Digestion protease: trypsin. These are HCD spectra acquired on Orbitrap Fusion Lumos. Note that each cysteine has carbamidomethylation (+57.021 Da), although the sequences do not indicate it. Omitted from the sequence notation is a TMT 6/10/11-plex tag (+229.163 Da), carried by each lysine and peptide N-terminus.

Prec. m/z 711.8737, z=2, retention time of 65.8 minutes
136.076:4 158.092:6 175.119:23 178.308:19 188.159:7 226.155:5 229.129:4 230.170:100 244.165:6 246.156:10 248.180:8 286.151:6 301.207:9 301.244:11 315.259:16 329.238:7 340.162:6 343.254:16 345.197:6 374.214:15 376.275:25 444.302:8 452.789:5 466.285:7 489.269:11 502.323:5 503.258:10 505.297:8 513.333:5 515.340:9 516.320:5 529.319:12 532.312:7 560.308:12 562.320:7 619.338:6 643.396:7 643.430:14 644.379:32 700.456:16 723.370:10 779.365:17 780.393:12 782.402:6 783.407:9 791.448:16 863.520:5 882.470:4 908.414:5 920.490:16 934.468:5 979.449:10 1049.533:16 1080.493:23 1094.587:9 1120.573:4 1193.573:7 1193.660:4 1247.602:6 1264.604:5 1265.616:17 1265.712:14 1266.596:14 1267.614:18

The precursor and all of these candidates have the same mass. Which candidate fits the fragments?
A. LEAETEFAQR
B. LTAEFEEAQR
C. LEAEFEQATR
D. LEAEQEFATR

Choice B, LTAEFEEAQR. Matching b and y ions: 6 for A, 15 for B, 3 for C and 3 for D.

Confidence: 99%
Assigned peaks:
  158.092 y1-NH3
  175.119 y1
  230.170 intact tag
  286.151 y2-NH3
  315.259 a1
  343.254 b1
  374.214 y3
  444.302 b2
  503.258 y4
  515.340 b3
  644.379 b4
  779.365 y6
  791.448 b5
  908.414 y7
  920.490 b6
  979.449 y8
  1049.533 b7
  1080.493 y9
  1120.573 b8